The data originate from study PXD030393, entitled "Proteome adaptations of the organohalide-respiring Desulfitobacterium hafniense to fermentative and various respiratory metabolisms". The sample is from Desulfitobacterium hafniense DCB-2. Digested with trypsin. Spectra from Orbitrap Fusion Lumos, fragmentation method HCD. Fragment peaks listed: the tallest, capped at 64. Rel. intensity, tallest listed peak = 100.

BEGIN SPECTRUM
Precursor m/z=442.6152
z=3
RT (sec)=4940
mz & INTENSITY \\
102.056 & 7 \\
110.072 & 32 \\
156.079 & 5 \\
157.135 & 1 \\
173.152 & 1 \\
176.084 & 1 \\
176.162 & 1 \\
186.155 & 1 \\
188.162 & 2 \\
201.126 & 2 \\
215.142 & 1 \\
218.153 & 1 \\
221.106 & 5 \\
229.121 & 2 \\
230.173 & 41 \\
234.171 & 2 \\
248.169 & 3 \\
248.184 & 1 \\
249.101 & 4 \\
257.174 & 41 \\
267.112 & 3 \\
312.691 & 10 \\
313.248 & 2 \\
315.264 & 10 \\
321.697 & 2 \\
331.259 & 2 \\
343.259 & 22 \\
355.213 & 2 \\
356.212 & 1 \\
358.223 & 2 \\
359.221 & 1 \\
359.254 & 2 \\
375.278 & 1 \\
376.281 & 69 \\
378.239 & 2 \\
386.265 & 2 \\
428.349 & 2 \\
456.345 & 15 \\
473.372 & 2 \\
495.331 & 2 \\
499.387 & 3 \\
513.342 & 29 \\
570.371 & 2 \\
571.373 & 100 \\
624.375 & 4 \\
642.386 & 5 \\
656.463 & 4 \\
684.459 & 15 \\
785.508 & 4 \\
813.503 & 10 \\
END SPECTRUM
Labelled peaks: 376.281 = y_1; 513.342 = y_2; 257.174 = y_2++; 642.386 = y_3; 321.697 = y_3++; 378.239 = y_4++; 343.259 = b_1; 456.345 = b_2; 571.373 = b_3; 684.459 = b_4; 813.503 = b_5; 359.254 = y_1-NH3; 495.331 = y_2-H2O; 624.375 = y_3-H2O; 312.691 = y_3-H2O++; 315.264 = a_1; 428.349 = a_2; 656.463 = a_4; 785.508 = a_5; 201.126 = int(LD-CO); 229.121 = int(LD); 249.101 = int(EH-H2O); 267.112 = int(EH); 102.056 = imm E; 110.072 = imm H; 230.173 = cleaved tag
Peptide: (+229.16)-ILDLEHK(+229.16), 99%
PTMs: a TMT 6/10/11-plex tag on the N-terminus and a TMT 6/10/11-plex tag on K7
Formula: C55[13C]8H106N12[15N]2O16
Calculated monoisotopic mass: 1324.8120 Da
Cleavages seen: 6 of 6
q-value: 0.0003
Organism: Desulfitobacterium hafniense
Neutral mass: 1324.824 Da
Residues the ladder does not order: none